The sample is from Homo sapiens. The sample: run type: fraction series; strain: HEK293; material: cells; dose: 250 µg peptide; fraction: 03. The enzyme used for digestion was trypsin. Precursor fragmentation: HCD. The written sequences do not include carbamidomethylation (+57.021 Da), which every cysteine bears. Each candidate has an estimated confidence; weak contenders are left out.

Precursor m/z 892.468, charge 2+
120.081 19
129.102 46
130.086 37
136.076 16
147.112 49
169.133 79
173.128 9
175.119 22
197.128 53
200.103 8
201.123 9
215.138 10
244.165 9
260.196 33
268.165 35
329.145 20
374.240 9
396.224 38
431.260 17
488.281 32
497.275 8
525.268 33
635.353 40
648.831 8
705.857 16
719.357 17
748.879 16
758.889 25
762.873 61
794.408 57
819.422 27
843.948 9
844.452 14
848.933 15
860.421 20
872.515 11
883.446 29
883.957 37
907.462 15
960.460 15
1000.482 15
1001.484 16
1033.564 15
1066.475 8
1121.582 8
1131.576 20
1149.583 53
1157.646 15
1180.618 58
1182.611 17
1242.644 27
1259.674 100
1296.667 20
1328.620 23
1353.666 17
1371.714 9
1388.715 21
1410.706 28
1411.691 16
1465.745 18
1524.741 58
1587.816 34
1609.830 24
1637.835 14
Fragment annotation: y11 = 1259.674, a2 = 169.133, b14++ = 762.873, b14 = 1524.741, y14++ = 794.408, b2 = 197.128, b10 = 1149.583, y1 = 147.112, y1-H2O = 129.102, y6 = 635.353, b4 = 396.224, prec-NH3++ = 883.957, y1-NH3 = 130.086, b3 = 268.165, y14 = 1587.816, b5 = 525.268, y2 = 260.196, y5 = 488.281, b13 = 1410.706, y11-NH3 = 1242.644, b15++ = 819.422, y13++ = 758.889, a15 = 1609.830, y12 = 1388.715, b11 = 1296.667, b10-H2O = 1131.576, int(AQE) = 329.145, Imm-F = 120.081, b12 = 1353.666, y4 = 431.260, b13++ = 705.857, y9 = 1033.564, b8 = 907.462, y15++ isotope = 844.452, b15 = 1637.835, y15++ = 843.948, y3 = 374.240, b11++ = 648.831, int(AQ) = 200.103, a5 = 497.275
Sequence: PVAQEPERIEFGGNIK
Certainty: confident, 99%
PTMs: none
Formula: C79H126N22O25
Bond coverage: 13 of 15
Protein's organism: Homo sapiens
Precursor neutral mass: 1782.921 Da
Order not fixed by the main ion series: P6-E7, I9-E10